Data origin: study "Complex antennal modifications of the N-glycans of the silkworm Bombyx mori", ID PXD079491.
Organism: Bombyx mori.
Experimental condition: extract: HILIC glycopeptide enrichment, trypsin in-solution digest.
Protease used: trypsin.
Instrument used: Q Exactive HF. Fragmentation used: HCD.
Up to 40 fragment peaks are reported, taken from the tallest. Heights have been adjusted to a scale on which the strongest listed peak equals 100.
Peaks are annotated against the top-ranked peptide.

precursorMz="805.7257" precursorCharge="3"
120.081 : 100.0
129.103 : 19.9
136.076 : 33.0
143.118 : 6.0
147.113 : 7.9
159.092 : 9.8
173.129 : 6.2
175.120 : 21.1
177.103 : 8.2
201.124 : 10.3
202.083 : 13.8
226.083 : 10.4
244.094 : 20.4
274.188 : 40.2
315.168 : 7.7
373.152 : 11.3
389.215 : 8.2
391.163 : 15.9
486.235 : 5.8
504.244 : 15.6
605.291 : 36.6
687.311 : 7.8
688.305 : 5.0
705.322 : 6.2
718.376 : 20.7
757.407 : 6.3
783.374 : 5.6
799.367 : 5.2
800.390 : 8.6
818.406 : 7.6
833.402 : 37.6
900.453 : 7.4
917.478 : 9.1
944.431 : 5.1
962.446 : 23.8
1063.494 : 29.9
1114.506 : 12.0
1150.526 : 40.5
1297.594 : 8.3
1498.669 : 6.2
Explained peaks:
m/z 120.081: imm F
m/z 1150.526: y10
m/z 274.188: y2
m/z 833.402: y7
m/z 605.291: y5
m/z 1063.494: y9
m/z 962.446: y8
m/z 175.120: y1
m/z 718.376: y6
m/z 244.094: b2
m/z 391.163: b3
m/z 504.244: b4
m/z 202.083: internal-NS
m/z 373.152: b3-H2O
m/z 226.083: b2-H2O
m/z 201.124: internal-SI
m/z 917.478: b8
m/z 800.390: b7-H2O
m/z 1297.594: y11
m/z 389.215: y3
m/z 687.311: b6-H2O
m/z 315.168: internal-INS
m/z 818.406: b7
m/z 900.453: b8-NH3
m/z 1498.669: y13
m/z 705.322: b6
m/z 173.129: internal-SI-CO
m/z 486.235: b4-H2O
m/z 799.367: y14++
m/z 944.431: y8-H2O
Best candidate: ENFINSIVSNFSTEDITDDVR (0.99)
Mods: none
Chemical formula: C103H159N27O40
Calculated mass: 2414.1238 Da
Explained intensity: 83%
Bonds covered: 16 of 20
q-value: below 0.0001
Order not fixed by the main ion series: E1-N2, N5-S6, S9-N10, T17-D18